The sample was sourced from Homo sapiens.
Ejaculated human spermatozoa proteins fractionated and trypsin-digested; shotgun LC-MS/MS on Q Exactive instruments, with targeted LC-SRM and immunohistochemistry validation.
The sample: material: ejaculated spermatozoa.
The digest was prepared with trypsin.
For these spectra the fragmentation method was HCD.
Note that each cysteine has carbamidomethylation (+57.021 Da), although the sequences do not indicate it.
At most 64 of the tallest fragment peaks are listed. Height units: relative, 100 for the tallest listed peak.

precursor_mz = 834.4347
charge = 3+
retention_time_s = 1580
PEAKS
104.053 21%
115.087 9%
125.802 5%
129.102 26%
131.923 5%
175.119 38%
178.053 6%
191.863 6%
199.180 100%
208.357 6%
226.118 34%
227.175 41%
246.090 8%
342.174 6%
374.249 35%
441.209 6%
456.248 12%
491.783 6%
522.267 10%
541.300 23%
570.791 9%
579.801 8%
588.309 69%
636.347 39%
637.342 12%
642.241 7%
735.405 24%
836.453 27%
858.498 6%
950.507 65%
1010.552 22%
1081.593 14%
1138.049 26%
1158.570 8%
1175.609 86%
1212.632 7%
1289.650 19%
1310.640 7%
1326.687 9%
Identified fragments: [(175.119, "y1+"), (374.249, "y3+"), (636.347, "y5+"), (735.405, "y6+"), (836.453, "y7+"), (950.507, "y8+"), (1175.609, "y10+"), (588.309, "y10++"), (1289.650, "y11+"), (1138.049, "y21++"), (227.175, "b2+"), (541.300, "b6+"), (456.248, "b9++"), (1010.552, "b10+"), (1081.593, "b11+"), (1212.632, "b12+"), (1326.687, "b13+"), (1158.570, "y10-NH3+"), (579.801, "y10-NH3++"), (199.180, "a2+"), (226.118, "int. PQ"), (246.090, "int. MN"), (342.174, "int. NQV"), (441.209, "int. PQNT"), (104.053, "M immonium")]
What it could be:
1) LIGDAAKNQVAMNPQNTVFDAKR (confidence 99%)
Modified residues: none
Chemical formula: C107H177N33O34S
Bonds covered: 13 of 22
Source protein: Heat shock 70 kDa protein 1-like (HSPA1L, P34931)
Protein positions: 52-74
Organism: Homo sapiens
Precursor neutral mass: 2500.282 Da